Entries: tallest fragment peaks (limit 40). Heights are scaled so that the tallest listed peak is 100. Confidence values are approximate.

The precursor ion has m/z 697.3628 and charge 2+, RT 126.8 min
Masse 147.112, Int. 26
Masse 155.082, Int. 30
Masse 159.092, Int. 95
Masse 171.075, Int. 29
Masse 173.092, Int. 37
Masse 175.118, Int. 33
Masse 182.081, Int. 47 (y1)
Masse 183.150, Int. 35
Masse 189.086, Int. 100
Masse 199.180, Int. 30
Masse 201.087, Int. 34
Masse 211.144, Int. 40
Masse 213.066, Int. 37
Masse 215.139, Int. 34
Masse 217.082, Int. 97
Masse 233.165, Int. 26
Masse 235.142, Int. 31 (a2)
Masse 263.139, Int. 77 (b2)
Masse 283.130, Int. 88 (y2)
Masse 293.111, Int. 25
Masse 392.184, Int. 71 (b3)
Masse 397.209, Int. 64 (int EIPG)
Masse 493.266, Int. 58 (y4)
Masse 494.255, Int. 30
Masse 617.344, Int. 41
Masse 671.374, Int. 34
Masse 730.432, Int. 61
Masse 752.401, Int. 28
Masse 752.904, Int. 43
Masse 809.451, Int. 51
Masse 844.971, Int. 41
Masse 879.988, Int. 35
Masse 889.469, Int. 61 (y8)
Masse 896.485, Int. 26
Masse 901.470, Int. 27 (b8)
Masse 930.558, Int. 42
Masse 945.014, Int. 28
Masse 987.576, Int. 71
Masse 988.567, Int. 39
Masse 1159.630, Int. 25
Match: VYEIPGLEPITY (prob. 0.99)
Precursor mass error: -4.8 ppm
Intensity explained: 29%
Backbone bonds with an ion: 6 of 11
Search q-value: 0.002
Precursor neutral mass: 1392.711 Da
Specificity: one end was not made by the enzyme

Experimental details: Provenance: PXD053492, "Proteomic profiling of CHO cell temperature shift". This sample is of Cricetulus griseus origin. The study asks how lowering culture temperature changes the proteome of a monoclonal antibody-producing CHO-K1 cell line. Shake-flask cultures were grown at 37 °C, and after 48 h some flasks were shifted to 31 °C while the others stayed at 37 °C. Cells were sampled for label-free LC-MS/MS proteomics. Conditions of this sample: strain: CHO-K1 (monoclonal antibody producing); material: cells; medium: SFM-II; treatment: temperature shift to 31 °C. Digestion enzyme: trypsin. The fragmentation method was HCD, and the measurements were made on Orbitrap Eclipse.